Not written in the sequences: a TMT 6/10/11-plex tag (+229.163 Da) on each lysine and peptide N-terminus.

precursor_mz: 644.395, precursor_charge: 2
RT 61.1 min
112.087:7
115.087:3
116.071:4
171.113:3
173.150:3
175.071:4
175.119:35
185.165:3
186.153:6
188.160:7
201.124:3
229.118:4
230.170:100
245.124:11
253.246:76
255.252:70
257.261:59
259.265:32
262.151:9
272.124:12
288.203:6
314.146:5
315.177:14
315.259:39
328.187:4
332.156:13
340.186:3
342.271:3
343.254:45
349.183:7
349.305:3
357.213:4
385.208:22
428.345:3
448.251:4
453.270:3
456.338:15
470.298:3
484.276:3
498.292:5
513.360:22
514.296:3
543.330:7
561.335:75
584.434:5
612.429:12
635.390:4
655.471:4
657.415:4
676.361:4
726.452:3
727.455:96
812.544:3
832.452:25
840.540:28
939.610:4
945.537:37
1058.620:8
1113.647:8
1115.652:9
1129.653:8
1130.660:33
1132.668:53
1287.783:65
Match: IIGVDLVSSR
Reliability: 0.99
Mods: only the fixed ones; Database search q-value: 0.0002; Observed mass: 1286.775 Da
Matched peaks: 175.119 = y1+, 262.151 = y2+, 349.183 = y3+, 448.251 = y4+, 561.335 = y5+, 676.361 = y6+, 832.452 = y8+, 945.537 = y9+, 343.254 = b1+, 456.338 = b2+, 513.360 = b3+, 612.429 = b4+, 727.455 = b5+, 840.540 = b6+, 939.610 = b7+, 245.124 = y2-NH3+, 332.156 = y3-NH3+, 543.330 = y5-H2O+, 315.259 = a1+, 428.345 = a2+, 584.434 = a4+, 812.544 = a6+, 635.390 = precursor-H2O++, 1287.783 = precursor+, 171.113 = internal-IG, 175.071 = internal-SS, 201.124 = internal-DL-CO, 229.118 = internal-DL, 272.124 = internal-GVD, 328.187 = internal-VDL, 385.208 = internal-IGVD, 112.087 = immonium R-NH3, 230.170 = cleaved tag

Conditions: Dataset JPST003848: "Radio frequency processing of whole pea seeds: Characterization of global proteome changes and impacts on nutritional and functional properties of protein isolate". The sample was obtained from Lathyrus oleraceus subsp. oleraceus. Experimental condition: material: seed protein isolate. Digestion: trypsin. Acquisition was done on Q Exactive.